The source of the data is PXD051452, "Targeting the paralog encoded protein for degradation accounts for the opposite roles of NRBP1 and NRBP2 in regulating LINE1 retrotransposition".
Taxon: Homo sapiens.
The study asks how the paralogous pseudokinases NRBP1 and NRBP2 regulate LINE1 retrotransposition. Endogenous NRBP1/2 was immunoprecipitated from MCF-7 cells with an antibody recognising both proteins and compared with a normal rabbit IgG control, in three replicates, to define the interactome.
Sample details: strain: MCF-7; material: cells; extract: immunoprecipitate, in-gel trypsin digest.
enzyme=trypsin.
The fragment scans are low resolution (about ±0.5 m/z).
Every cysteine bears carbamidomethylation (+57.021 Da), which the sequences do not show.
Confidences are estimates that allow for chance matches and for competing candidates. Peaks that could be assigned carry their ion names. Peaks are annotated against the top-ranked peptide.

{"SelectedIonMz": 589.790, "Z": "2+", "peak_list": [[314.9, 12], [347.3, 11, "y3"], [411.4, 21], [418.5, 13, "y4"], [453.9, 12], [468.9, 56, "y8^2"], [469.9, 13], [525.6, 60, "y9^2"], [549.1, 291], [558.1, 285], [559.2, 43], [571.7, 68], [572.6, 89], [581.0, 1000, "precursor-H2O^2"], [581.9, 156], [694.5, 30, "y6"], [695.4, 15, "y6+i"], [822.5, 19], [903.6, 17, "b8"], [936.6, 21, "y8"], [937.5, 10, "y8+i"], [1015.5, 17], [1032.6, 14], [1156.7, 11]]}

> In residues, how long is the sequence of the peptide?
Residue count: 10.

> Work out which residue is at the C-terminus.
K (lysine).

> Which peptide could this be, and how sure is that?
{"ELNKEM(ox)AAEK": "very strong"}

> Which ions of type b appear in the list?
b8.

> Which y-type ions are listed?
y3, y4, y6, y8 and y9.

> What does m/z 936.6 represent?
The signal at m/z 936.6 corresponds to y8, namely the last 8 residues (NKEMAAEK), charge 1+.

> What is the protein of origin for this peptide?
Ribosome-binding protein 1 (RRBP1, Q9P2E9), residues 725 to 734.